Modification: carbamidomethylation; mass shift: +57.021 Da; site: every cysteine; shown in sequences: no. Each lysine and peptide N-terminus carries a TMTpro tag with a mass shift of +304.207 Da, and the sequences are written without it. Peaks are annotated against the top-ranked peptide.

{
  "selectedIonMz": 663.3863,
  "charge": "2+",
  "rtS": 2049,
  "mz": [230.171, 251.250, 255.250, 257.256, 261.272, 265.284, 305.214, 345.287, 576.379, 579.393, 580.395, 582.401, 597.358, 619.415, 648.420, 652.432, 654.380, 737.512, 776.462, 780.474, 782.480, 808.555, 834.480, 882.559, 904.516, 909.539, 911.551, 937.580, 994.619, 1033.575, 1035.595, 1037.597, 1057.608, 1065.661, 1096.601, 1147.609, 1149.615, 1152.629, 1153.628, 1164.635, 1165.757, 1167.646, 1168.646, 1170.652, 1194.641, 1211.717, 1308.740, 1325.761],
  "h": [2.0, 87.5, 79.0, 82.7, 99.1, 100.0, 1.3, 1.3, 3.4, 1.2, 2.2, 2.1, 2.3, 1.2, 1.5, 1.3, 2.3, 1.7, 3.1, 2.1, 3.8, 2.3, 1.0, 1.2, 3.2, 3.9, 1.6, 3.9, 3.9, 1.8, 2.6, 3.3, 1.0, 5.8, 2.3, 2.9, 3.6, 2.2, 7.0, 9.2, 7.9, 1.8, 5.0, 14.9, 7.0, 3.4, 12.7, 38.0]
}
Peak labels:
b(1) +K	737.512
b(2) +A	808.555
b(3) +E	937.580
b(4) +G	994.619
b(5) +A	1065.661
b(6)(2+) +Q	597.358
precursor-H2O(2+)	654.380
precursor	1325.761
whole tag	305.214
Proposed peptide: KAEGAQN
Probability correct: 60%
Runners-up: something else (prob. 40%)
Measured neutral mass: 1324.758 Da

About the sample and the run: Sampled organism(s): Cricetulus griseus. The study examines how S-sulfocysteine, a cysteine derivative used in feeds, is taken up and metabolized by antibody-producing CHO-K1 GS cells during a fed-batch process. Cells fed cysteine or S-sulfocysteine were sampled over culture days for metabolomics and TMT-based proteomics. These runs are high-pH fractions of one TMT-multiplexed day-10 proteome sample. The digesting enzyme was trypsin. Mass spectrometer used: timsTOF Pro.